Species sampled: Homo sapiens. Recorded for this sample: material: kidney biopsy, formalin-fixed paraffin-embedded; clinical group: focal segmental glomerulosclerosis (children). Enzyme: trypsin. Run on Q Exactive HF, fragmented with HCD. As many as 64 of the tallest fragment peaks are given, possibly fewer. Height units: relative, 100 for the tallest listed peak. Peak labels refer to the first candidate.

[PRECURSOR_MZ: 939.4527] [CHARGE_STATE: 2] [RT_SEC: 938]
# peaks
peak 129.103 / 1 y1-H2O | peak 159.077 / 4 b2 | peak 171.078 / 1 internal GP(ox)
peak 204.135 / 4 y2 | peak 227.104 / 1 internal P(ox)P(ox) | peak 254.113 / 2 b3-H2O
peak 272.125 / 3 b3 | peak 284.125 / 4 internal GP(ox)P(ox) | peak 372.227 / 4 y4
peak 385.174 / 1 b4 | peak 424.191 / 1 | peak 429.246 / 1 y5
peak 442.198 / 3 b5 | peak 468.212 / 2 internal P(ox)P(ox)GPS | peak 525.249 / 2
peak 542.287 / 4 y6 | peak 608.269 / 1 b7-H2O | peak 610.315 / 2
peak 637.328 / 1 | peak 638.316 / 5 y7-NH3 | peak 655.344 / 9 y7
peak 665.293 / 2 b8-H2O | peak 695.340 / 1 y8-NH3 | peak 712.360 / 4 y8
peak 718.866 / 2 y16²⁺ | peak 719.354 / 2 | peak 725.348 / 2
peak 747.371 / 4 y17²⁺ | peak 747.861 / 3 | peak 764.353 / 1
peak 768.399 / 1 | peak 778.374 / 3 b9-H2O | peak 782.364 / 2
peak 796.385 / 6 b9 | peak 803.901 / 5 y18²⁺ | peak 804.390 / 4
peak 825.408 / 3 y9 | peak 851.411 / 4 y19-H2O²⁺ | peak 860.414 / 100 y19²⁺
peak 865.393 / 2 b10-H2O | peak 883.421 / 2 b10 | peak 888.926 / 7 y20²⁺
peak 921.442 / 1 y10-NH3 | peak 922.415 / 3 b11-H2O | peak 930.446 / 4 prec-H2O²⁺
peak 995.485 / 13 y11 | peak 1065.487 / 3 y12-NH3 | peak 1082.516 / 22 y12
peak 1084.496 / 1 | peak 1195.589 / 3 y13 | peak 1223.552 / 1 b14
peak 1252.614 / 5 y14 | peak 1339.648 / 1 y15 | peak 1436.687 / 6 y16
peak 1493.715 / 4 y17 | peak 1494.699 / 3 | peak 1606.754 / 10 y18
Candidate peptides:
1. TGP(ox)P(ox)GPSGISGP(ox)P(ox)GP(ox)P(ox)GPAGK | 0.75
2. anything else | 0.25
Precursor neutral mass: 1876.891 Da